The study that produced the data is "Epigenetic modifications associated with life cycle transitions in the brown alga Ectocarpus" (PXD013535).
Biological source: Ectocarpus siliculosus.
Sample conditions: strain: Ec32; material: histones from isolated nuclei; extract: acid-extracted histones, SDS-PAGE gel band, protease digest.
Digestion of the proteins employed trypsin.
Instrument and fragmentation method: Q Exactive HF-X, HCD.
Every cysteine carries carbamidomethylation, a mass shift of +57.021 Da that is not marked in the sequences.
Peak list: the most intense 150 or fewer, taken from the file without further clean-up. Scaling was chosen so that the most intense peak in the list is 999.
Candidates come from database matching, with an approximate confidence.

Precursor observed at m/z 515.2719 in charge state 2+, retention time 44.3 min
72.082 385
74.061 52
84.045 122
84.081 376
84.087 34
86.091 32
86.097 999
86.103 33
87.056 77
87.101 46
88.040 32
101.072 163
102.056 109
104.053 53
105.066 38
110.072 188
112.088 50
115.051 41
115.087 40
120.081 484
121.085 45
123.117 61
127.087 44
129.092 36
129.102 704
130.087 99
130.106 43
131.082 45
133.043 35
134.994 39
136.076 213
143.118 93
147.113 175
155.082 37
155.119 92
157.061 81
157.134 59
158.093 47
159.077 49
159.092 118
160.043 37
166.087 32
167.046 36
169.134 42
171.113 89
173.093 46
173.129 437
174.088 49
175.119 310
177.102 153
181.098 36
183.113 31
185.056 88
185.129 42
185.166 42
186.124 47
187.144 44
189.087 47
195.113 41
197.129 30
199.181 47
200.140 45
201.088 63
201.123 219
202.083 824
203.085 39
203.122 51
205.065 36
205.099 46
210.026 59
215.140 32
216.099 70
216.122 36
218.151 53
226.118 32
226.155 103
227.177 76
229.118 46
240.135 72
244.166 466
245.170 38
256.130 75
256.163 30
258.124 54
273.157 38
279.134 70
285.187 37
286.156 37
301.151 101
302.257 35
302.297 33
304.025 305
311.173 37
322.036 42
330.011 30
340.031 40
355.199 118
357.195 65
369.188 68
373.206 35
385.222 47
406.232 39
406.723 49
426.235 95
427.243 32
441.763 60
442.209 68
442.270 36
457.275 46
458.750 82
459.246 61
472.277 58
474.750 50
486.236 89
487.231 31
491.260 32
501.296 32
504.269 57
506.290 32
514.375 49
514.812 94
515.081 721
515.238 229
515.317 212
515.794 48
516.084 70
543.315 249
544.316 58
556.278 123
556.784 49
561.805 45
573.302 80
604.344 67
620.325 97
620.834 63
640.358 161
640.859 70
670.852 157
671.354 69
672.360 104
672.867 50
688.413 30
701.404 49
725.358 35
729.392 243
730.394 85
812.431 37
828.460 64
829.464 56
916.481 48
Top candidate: SNVWAVEPK
ID confidence: high
Modified residues: none
Chemical formula: C47H72N12O14
Theoretical neutral mass: 1028.5291 Da
Error: +0.1 ppm
Matched intensity: 33%
Backbone bonds with an ion: 7 of 8
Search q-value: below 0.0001
Source protein: Uncharacterized protein (Esi_0096_0014, D7G979)
Taxon: Ectocarpus siliculosus
Stretches of unproven order: S1-N2
Interpreted peaks: 202.083 -> b2; 129.102 -> y1-H2O; 244.166 -> y2; 72.082 -> imm V; 84.081 -> imm K-NH3; 543.315 -> y5; 729.392 -> y6; 147.113 -> y1; 84.045 -> imm E-H2O; 159.092 -> imm W; 355.199 -> y3-H2O; 102.056 -> imm E; 226.155 -> y2-H2O; 301.151 -> b3; 130.087 -> y1-NH3; 486.236 -> internal WAVE; 185.056 -> b2-NH3; 730.394 -> y6 iso1; 87.056 -> imm N; 357.195 -> internal VWA; 828.460 -> y7; 544.316 -> y5 iso1; 472.277 -> y4; 829.464 -> y7 iso1; 174.088 -> a2; 130.106 -> y1-H2O iso1; 203.085 -> b2 iso1; 245.170 -> y2 iso1; 273.157 -> a3; 373.206 -> y3; 487.231 -> b4